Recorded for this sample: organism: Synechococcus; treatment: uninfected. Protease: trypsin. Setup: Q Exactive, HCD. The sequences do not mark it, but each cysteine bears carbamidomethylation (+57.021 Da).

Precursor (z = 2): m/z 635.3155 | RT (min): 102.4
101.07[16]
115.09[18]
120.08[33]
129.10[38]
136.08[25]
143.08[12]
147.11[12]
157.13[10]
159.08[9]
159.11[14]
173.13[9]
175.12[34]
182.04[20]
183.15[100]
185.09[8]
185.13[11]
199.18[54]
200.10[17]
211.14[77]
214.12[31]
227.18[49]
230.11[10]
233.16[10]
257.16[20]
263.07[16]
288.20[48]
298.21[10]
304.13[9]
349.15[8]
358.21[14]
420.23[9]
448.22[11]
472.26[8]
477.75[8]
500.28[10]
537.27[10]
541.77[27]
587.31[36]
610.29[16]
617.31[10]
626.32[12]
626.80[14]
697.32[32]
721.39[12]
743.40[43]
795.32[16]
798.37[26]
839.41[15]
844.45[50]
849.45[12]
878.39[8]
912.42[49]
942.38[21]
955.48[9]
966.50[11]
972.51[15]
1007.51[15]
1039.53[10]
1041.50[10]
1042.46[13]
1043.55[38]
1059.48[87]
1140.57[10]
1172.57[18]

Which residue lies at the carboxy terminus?
Arginine, written R.

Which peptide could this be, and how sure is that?
PLFNTSGQSYR
Reliability: almost certain

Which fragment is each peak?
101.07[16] [imm Q]
115.09[18] [?]
120.08[33] [imm F]
129.10[38] [?]
136.08[25] [imm Y]
143.08[12] [?]
147.11[12] [?]
157.13[10] [?]
159.08[9] [?]
159.11[14] [?]
173.13[9] [?]
175.12[34] [y1]
182.04[20] [?]
183.15[100] [a2]
185.09[8] [?]
185.13[11] [?]
199.18[54] [?]
200.10[17] [?]
211.14[77] [b2]
214.12[31] [?]
227.18[49] [?]
230.11[10] [?]
233.16[10] [?]
257.16[20] [?]
263.07[16] [?]
288.20[48] [?]
298.21[10] [?]
304.13[9] [?]
349.15[8] [?]
358.21[14] [b3]
420.23[9] [?]
448.22[11] [?]
472.26[8] [b4]
477.75[8] [?]
500.28[10] [?]
537.27[10] [?]
541.77[27] [?]
587.31[36] [?]
610.29[16] [y5]
617.31[10] [?]
626.32[12] [?]
626.80[14] [p-NH3 2+]
697.32[32] [y6]
721.39[12] [?]
743.40[43] [?]
795.32[16] [?]
798.37[26] [y7]
839.41[15] [?]
844.45[50] [?]
849.45[12] [?]
878.39[8] [?]
912.42[49] [y8]
942.38[21] [?]
955.48[9] [?]
966.50[11] [?]
972.51[15] [?]
1007.51[15] [?]
1039.53[10] [?]
1041.50[10] [?]
1042.46[13] [y9-NH3]
1043.55[38] [?]
1059.48[87] [y9]
1140.57[10] [?]
1172.57[18] [y10]